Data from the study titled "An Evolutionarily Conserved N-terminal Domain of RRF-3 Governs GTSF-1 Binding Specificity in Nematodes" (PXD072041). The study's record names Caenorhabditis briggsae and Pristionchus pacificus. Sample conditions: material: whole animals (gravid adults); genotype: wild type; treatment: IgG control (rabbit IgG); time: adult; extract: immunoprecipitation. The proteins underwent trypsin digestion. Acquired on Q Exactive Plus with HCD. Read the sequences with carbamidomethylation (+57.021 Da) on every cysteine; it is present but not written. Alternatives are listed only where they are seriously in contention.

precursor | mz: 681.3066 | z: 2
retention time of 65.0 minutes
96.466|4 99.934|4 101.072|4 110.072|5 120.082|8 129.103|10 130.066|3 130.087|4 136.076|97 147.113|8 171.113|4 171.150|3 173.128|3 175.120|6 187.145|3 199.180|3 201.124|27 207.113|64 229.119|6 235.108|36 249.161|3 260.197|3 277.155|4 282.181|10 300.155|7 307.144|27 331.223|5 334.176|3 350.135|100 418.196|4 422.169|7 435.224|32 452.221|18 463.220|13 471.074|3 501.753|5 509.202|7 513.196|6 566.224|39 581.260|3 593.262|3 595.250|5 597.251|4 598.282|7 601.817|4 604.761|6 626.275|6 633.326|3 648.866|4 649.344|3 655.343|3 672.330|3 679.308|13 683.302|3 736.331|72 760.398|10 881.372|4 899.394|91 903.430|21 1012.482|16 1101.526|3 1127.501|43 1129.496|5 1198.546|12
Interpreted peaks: 147.113 y1; 307.144 y2; 422.169 y3; 509.202 y4; 566.224 y5; 679.308 y6; 736.331 y7; 899.394 y8; 1012.482 y9; 1127.501 y10; 1198.546 y11; 235.108 b2; 350.135 b3; 463.220 b4; 626.275 b5; 683.302 b6; 129.103 y1-H2O; 130.087 y1-NH3; 881.372 y8-H2O; 207.113 a2; 435.224 a4; 171.113 GL internal; 201.124 DI-CO internal; 229.119 DI internal; 249.161 IY-CO internal; 277.155 IY internal; 300.155 ADI internal; 334.176 IYG internal; 136.076 imm Y
Best hit: YADIYGLGSDCK
How sure: near certain, 99%
Share of listed intensity explained: 80%
Bond coverage: 11 of 11
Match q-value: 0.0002
Protein match: Saccharopine dehydrogenase (NAD(+), L-glutamate-forming) (WBGene00106812, A0A8R1UD23)
Location: 741-752
Precursor neutral mass: 1360.599 Da
Order not fixed by the main ion series: none